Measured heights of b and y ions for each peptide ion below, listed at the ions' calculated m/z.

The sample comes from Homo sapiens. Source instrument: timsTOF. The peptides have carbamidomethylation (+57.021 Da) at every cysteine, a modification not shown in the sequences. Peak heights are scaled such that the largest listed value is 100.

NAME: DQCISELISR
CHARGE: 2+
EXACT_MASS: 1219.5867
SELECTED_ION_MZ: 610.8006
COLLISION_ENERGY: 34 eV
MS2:
Ion at 244.093, int. 56 b2
Ion at 375.235, int. 55 y3
Ion at 404.123, int. 77 b3
Ion at 488.319, int. 79 y4
Ion at 617.362, int. 52 y5
Ion at 704.394, int. 100 y6
Ion at 817.478, int. 85 y7
Ion at 977.508, int. 96 y8
END

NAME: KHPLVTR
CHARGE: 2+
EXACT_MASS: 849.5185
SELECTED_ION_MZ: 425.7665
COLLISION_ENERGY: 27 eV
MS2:
Ion at 363.214, int. 34 b3
Ion at 375.235, int. 19 y3
Ion at 476.298, int. 21 b4
Ion at 488.319, int. 45 y4
Ion at 585.372, int. 100 y5
Ion at 722.431, int. 19 y6
END

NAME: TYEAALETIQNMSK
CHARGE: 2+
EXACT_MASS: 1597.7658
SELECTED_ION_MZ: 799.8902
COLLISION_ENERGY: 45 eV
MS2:
Ion at 265.118, int. 72 b2
Ion at 365.185, int. 65 y3
Ion at 394.161, int. 58 b3
Ion at 465.198, int. 80 b4
Ion at 479.228, int. 47 y4
Ion at 536.235, int. 53 b5
Ion at 607.287, int. 84 y5
Ion at 649.319, int. 19 b6
Ion at 720.371, int. 73 y6
Ion at 778.362, int. 14 b7
Ion at 821.419, int. 60 y7
Ion at 879.409, int. 24 b8
Ion at 950.461, int. 100 y8
Ion at 1063.545, int. 68 y9
Ion at 1134.582, int. 32 y10
Ion at 1205.620, int. 67 y11
Ion at 1334.662, int. 12 y12
Ion at 1365.635, int. 16 b12
END

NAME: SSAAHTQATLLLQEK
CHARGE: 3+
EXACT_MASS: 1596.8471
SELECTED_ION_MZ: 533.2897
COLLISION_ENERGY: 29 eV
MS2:
Ion at 404.214, int. 39 y3
Ion at 428.201, int. 48 b9²⁺
Ion at 454.204, int. 76 b5
Ion at 517.298, int. 100 y4
Ion at 555.252, int. 19 b6
Ion at 630.382, int. 47 y5
Ion at 683.311, int. 30 b7
Ion at 712.399, int. 37 y13²⁺
Ion at 743.466, int. 65 y6
Ion at 754.348, int. 26 b8
Ion at 755.915, int. 44 y14²⁺
Ion at 844.514, int. 35 y7
Ion at 855.396, int. 22 b9
Ion at 915.551, int. 19 y8
Ion at 968.480, int. 34 b10
Ion at 1043.609, int. 20 y9
END